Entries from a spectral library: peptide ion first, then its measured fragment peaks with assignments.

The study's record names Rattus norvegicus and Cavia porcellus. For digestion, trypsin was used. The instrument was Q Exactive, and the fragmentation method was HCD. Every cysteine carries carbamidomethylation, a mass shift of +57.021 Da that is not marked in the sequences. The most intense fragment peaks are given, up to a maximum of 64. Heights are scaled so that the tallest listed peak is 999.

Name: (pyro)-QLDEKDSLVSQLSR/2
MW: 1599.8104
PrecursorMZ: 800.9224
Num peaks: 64
120.082 272
127.088 77
129.103 675
130.088 147
136.077 271
143.119 80
147.114 196
155.083 127
157.135 81
158.093 101 y1-NH3
169.099 80
169.135 93
171.078 131
171.114 84
173.130 101
175.121 412 y1
183.115 85
183.151 140
185.094 188
187.146 99
197.130 171 a2
199.110 119
199.182 98
201.125 184
211.146 98
212.104 83
213.089 605
215.141 101
216.100 90
225.124 86 b2
226.120 150
227.104 136
228.136 84
240.136 190
242.152 89
244.095 89
245.078 132
262.154 86 y2
280.168 122
298.179 139
326.174 211
340.154 88 b3
341.149 143
355.163 77
440.219 93
441.202 128
479.229 78
497.238 270
498.224 270
555.298 84
590.331 304 y5
612.314 176
689.403 250 y6
712.321 85 b6
792.920 80
873.524 82
879.469 80
881.498 139
889.520 281 y8
992.524 999
1002.578 94
1004.547 351 y9
1162.633 119
1277.670 97
ID confidence: 99%

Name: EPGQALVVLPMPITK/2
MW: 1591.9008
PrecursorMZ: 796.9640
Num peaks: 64
110.072 259
120.081 348
129.066 61
129.103 318 y1-H2O
130.087 90 y1-NH3
136.076 320
143.118 64
147.113 137 y1
155.082 87 internal-PG
157.134 70 internal-AL-CO
158.093 65 internal-GQ-CO
171.113 72
173.129 80
175.120 208
181.098 103
183.150 201 internal-LP-CO
185.093 63
185.129 93 internal-AL
185.165 87 internal-LV-CO
186.088 329 internal-GQ
187.072 77
187.145 61 internal-IT-CO
199.108 102 a2
199.181 134
201.124 87
209.092 208 b2-H2O
211.145 174 internal-LP
212.104 96
213.160 148 internal-LV
215.140 89 internal-IT
227.104 149 b2
227.176 68
229.101 108 internal-PM
230.151 77 y2-H2O
240.135 90
248.162 325 y2
257.125 93 internal-GQA
258.147 68
274.103 88
274.188 142
283.141 477 internal-PGQ
284.197 91 internal-ALV
294.182 68 internal-PIT-H2O
312.193 162 internal-PIT
312.230 67 internal-LVV
337.188 63
354.176 92 internal-PGQA
366.179 93
394.173 481 b4-H2O
420.190 117
439.236 94
440.288 65 y4-H2O
448.183 118
458.299 999 y4
465.211 823 b5-H2O
578.296 133 b6-H2O
589.344 71 y5
686.394 517 y6
729.429 234
799.485 163 y7
898.554 92 y8
915.493 149
997.625 94 y9
1014.568 66
ID confidence: 99%